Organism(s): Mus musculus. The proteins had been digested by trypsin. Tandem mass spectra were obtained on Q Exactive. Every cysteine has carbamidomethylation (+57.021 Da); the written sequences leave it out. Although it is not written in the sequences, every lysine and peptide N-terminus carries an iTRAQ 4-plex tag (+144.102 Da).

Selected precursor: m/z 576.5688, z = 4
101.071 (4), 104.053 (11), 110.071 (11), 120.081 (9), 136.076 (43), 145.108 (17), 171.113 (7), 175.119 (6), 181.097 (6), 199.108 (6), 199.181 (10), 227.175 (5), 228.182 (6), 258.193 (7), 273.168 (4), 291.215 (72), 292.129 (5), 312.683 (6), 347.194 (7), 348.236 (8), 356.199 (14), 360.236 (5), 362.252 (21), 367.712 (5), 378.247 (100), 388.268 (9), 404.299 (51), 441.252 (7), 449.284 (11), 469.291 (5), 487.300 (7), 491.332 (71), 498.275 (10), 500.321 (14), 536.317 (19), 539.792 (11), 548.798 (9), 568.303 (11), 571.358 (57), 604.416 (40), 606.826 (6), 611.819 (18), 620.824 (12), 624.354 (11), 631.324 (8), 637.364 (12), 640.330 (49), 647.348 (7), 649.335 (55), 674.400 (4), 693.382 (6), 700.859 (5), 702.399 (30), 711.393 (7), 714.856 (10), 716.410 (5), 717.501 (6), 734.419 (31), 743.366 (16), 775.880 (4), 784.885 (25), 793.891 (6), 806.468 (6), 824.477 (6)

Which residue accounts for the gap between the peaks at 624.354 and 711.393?
The step is 87.039; serine (S) has residue mass 87.032 and matches it.

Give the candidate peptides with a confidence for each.
QLTHSLGGGTGSGMGTLLISK
Chance of being right: 99%

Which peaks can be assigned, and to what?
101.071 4 imm Q
104.053 11 imm M
110.071 11 imm H
120.081 9 ?
136.076 43 ?
145.108 17 intact tag
171.113 7 internal LG
175.119 6 ?
181.097 6 ?
199.108 6 ?
199.181 10 internal LL-CO
227.175 5 internal LL
228.182 6 ?
258.193 7 ?
273.168 4 b1
291.215 72 y1
292.129 5 ?
312.683 6 b4++
347.194 7 b5-H2O++
348.236 8 ?
356.199 14 b5++
360.236 5 y2-H2O
362.252 21 ?
367.712 5 ?
378.247 100 y2
388.268 9 ?
404.299 51 ?
441.252 7 b7++
449.284 11 ?
469.291 5 b3-H2O
487.300 7 b3
491.332 71 y3
498.275 10 b9++
500.321 14 ?
536.317 19 ?
539.792 11 b10-H2O++
548.798 9 b10++
568.303 11 b11-H2O++
571.358 57 ?
604.416 40 y4
606.826 6 ?
611.819 18 b12-H2O++
620.824 12 b12++
624.354 11 b4
631.324 8 ?
637.364 12 ?
640.330 49 b13-H2O++
647.348 7 ?
649.335 55 b13++
674.400 4 ?
693.382 6 b5-H2O
700.859 5 ?
702.399 30 ?
711.393 7 b5
714.856 10 b14++
716.410 5 ?
717.501 6 y5
734.419 31 ?
743.366 16 b15++
775.880 4 ?
784.885 25 b16-H2O++
793.891 6 b16++
806.468 6 b6-H2O
824.477 6 b6